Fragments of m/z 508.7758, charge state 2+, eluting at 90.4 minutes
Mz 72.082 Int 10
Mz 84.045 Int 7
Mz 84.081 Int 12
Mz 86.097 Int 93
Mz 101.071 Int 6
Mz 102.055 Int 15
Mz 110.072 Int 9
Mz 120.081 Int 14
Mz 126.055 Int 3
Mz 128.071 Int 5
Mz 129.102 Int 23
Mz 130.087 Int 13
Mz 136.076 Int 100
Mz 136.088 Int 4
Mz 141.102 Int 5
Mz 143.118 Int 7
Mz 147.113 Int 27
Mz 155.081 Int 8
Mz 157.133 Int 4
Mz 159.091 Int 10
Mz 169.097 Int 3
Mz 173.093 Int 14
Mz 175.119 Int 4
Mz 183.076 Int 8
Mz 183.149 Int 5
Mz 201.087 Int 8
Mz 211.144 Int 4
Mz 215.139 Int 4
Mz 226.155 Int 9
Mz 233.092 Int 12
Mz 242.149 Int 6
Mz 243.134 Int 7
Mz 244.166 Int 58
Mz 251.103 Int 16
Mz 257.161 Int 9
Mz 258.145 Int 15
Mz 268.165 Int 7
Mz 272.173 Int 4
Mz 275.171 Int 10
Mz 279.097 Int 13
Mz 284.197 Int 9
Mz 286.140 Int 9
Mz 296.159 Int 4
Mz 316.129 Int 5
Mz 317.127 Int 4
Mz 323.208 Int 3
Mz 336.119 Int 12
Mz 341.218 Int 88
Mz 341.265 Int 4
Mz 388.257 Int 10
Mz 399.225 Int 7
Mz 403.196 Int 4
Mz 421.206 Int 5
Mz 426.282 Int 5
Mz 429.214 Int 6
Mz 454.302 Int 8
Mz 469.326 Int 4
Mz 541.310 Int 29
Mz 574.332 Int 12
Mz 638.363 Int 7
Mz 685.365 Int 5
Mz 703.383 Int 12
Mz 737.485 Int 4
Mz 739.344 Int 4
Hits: {"EAIEWLQK": 0.99}
Elemental formula: C47H73N11O14
Error: +3.1 ppm
Explained intensity: 37%
Bonds covered: 6 of 7
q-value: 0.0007
Protein match: Asparagine--tRNA ligase, cytoplasmic (nars-1, Q19722)
Location: 392-399
Species: Caenorhabditis elegans
Order taken from the database: E1-A2
Assigned peaks: 84.045 [imm(E-H2O)] | 84.081 [imm(K-NH3)] | 86.097 [imm(L/I)] | 101.071 [imm(Q)] | 102.055 [a1] | 129.102 [y1-H2O] | 130.087 [y1-NH3] | 147.113 [y1] | 159.091 [imm(W)] | 173.093 [a2] | 183.076 [b2-H2O] | 201.087 [b2] | 257.161 [y2-H2O] | 258.145 [y2-NH3] | 275.171 [y2] | 296.159 [b3-H2O] | 388.257 [y3] | 429.214 [internal IEW] | 574.332 [y4] | 685.365 [y5-H2O] | 703.383 [y5]

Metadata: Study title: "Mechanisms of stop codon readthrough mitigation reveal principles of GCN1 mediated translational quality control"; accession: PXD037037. Species in the dataset: Caenorhabditis elegans and Homo sapiens. Enzyme used for proteolysis: trypsin. These are HCD spectra acquired on Q Exactive HF.